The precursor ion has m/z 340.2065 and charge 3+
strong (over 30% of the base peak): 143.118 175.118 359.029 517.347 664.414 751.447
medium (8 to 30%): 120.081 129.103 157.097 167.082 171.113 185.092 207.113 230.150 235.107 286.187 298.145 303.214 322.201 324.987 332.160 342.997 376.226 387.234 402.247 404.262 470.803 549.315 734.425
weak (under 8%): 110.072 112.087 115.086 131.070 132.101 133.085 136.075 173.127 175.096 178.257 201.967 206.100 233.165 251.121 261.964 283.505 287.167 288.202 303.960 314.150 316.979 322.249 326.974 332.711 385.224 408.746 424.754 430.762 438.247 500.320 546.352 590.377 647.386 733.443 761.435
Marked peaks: 112.087 R-NH3 immonium | 120.081 F immonium | 143.118 a2 | 157.097 internal-PS-CO | 167.082 internal-PS-H2O | 171.113 b2 | 175.118 y1 | 185.092 internal-PS | 207.113 internal-SF-CO | 230.150 internal-TK | 235.107 internal-SF | 283.505 y7^3+ | 286.187 y2-NH3 | 303.214 y2 | 314.150 internal-PSF-H2O | 332.160 internal-PSF | 332.711 y5^2+ | 376.226 y6^2+ | 387.234 y3-NH3 | 404.262 y3 | 424.754 y7^2+ | 500.320 y4-NH3 | 517.347 y4 | 647.386 y5-NH3 | 664.414 y5 | 733.443 y6-H2O | 734.425 y6-NH3 | 751.447 y6
Possible peptides:
#1 AVPSFLTKR, confident
Modified residues: none
Error: +0.5 ppm
Explained intensity: 64%
Protein match: UAP56-interacting factor (FYTTD1, Q96QD9)
Observed mass: 1017.598 Da
Order not shown by the fragments: A1-V2

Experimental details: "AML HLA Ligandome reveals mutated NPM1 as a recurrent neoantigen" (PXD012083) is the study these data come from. The sample analysed here came from Homo sapiens. These peptides were analyzed without prior protease digestion. MS/MS fragmentation: HCD.